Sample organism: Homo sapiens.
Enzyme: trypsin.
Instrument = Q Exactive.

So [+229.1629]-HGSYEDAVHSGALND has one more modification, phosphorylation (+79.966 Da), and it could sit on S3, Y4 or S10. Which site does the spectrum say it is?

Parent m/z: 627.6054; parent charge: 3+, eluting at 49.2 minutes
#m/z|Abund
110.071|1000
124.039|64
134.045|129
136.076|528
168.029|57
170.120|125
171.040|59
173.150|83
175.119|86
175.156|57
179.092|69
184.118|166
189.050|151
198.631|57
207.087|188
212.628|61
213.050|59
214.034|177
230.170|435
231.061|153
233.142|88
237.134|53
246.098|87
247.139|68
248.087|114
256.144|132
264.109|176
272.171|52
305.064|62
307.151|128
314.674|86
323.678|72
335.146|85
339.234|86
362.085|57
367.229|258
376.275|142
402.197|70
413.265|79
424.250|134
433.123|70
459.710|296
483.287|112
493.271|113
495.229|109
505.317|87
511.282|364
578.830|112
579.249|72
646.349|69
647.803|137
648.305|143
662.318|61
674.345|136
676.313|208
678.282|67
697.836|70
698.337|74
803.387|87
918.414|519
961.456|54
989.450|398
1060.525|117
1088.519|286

S10 is the modified position, so the peptide reads [+229.1629]-HGSYEDAVHS[+79.9663]GALND. What is seen for b6^2 at 459.710, b6 at 918.414 and b7 at 989.450 fits S10 and does not fit Y4. For b3 at 511.282, b6 at 918.414 and b7 at 989.450, S10 gives a match and placement on S3 gives none.

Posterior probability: 99%
Ion assignments: {"110.071": "imm H", "136.076": "imm Y", "918.414": "b6", "230.170": "whole tag", "989.450": "b7", "511.282": "b3", "459.710": "b6^2", "1088.519": "b8", "367.229": "b1", "676.313": "b11-98^2", "184.118": "b1^2", "231.061": "y2-17", "648.305": "b10-98^2 iso1", "647.803": "b10-98^2", "674.345": "b4", "424.250": "b2", "256.144": "b3^2", "134.045": "y1", "1060.525": "a8", "248.087": "y2", "493.271": "b3-18", "483.287": "a3", "495.229": "b7^2", "803.387": "b5", "339.234": "a1", "433.123": "int HS[+79.9663]GA", "402.197": "b5^2", "646.349": "a4", "247.139": "b3-18^2", "305.064": "int HS[+79.9663]", "212.628": "b2^2", "362.085": "int HS[+79.9663]G", "961.456": "a7", "237.134": "int VH"}